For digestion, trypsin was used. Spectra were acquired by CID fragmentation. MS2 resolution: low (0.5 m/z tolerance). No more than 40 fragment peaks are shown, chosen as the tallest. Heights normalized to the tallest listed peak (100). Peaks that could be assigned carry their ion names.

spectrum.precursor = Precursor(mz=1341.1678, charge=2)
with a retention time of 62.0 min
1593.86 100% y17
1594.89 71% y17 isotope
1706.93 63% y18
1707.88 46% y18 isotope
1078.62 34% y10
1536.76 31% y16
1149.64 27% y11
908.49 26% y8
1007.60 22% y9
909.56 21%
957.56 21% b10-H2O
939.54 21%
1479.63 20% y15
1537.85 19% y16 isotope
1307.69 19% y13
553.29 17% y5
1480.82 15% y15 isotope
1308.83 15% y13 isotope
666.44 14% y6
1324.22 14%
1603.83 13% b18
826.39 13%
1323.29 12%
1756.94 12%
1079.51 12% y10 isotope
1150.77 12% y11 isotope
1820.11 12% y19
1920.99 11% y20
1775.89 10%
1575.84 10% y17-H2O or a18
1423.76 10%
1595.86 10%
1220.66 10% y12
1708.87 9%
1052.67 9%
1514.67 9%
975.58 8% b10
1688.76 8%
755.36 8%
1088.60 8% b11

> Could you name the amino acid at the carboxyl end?
Residue: lysine (K).

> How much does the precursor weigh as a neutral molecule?
It comes to 2680.321 Da, via (m/z − 1.00728) × 2.

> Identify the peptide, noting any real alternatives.
ALSETSATTIIGGGDSAAAVNQLGYADK
Assignment confidence: 0.99

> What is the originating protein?
Phosphoglycerate kinase (pgk, A0A1M6EF15, Butyrivibrio fibrisolvens), residues 355 to 382.

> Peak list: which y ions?
y5, y6, y8, y9, y10, y11, y12, y13, y15, y16, y17, y18, y19 and y20.